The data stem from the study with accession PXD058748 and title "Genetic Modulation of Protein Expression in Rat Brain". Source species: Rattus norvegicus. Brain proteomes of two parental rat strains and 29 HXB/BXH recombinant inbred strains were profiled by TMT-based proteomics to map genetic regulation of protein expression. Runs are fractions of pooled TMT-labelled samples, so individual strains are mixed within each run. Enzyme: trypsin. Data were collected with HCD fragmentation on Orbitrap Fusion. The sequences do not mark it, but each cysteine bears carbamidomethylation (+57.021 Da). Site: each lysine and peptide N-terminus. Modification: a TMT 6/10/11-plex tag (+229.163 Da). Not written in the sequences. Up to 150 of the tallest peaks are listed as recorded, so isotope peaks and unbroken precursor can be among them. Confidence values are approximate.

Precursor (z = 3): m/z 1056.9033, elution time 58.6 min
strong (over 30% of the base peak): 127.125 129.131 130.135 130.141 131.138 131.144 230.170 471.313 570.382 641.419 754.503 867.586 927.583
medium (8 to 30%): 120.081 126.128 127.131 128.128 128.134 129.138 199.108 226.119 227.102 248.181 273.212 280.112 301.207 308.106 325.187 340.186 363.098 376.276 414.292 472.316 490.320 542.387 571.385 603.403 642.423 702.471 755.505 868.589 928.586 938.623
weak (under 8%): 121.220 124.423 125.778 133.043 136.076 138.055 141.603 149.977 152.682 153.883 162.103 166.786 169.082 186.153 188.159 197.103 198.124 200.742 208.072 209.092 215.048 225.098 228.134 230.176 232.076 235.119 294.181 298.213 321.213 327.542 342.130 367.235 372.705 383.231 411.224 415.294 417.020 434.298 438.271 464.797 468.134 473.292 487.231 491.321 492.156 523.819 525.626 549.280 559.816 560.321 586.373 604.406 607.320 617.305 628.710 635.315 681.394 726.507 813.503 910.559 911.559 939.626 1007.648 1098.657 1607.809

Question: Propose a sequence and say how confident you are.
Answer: ALGVALLACFCSDPELASHPQVLNK
Chance of being right: 99%
Next best: n/a

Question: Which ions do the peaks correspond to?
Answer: b5 = 641.42, whole tag = 230.17, b6 = 754.50, b4 = 570.38, tag reporter = 130.14, y6 = 927.58, b3 = 471.31, tag reporter = 129.13, b7 = 867.59, tag reporter = 131.14, tag reporter = 130.14, tag reporter = 127.13, tag reporter = 131.14, PQ internal = 226.12, tag reporter = 127.13, y3 = 603.40, b1 = 301.21, tag reporter = 128.13, b8 = 938.62, y2 = 490.32, PE internal = 227.10, tag reporter = 126.13, b2 = 414.29, tag reporter = 128.13, b6 isotope = 755.51, y1 = 376.28, a4 = 542.39, PQV internal = 325.19, b5 isotope = 642.42, F immonium = 120.08, y4 = 702.47, a1 = 273.21, PEL internal = 340.19, tag reporter = 129.14, y6 isotope = 928.59, b4 isotope = 571.39, b3 isotope = 472.32, PE-CO internal = 199.11, CF internal = 308.11, b7 isotope = 868.59, CF-CO internal = 280.11, CSD internal = 363.10, a6 = 726.51, PELASH internal = 635.32, y3 isotope = 604.41, y5-NH3 = 813.50, PELA internal = 411.22, HP internal = 235.12, C(cam) immonium = 133.04, y6-NH3 = 910.56, SH internal = 225.10, PQVL internal = 438.27, b8 isotope = 939.63, b13 = 1607.81, y6-NH3 isotope = 911.56, DPE internal = 342.13, AC internal = 232.08, y2 isotope = 491.32, PQ-CO internal = 198.12, ALL internal = 298.21, CFC internal = 468.13, b2 isotope = 415.29, b9 = 1098.66, y2-NH3 = 473.29, QV internal = 228.13, y3-NH3 = 586.37, SH-CO internal = 197.10, PE-H2O internal = 209.09

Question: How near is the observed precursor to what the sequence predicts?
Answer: That is an error of +0.1 ppm, since the calculated m/z is 1056.9032.

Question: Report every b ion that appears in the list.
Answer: b1, b2, b3, b4, b5, b6, b7, b8, b9 and b13.